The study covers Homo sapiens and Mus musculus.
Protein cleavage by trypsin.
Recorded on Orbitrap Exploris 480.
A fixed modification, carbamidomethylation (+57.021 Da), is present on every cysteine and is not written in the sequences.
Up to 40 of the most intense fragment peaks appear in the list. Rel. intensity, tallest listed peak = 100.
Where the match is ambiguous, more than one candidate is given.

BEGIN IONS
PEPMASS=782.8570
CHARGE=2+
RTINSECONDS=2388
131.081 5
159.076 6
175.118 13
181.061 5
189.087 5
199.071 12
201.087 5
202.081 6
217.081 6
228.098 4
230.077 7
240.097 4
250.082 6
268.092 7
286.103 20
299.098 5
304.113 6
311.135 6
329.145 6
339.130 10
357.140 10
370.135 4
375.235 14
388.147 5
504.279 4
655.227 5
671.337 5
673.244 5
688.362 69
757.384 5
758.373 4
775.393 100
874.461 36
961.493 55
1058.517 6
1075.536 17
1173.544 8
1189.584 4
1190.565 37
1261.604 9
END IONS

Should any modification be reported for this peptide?
Yes. Reportable: deamidation on N5.

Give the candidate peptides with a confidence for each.
ESSAN[Deamidated]NSVSPSESLR 99%

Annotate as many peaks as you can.
internal-SA-CO 131.08
internal-SA 159.08
y1 175.12
a2 189.09
b2-H2O 199.07
internal-NS 202.08
b2 217.08
internal-N[Deamidated]N 230.08
b3-H2O 286.10
b3 304.11
b4-H2O 357.14
y3 375.24
internal-SAN[Deamidated]N 388.15
y4 504.28
y6-NH3 671.34
b7-H2O 673.24
y6 688.36
y7-H2O 757.38
y7-NH3 758.37
y7 775.39
y8 874.46
y9 961.49
y10-NH3 1058.52
y10 1075.54
y11-NH3 1173.54
y11 1190.57
y12 1261.60

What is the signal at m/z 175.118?
The ion at m/z 175.118 is y1, corresponding to the last residue (R), charge 1+.

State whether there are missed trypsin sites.
The peptide contains none.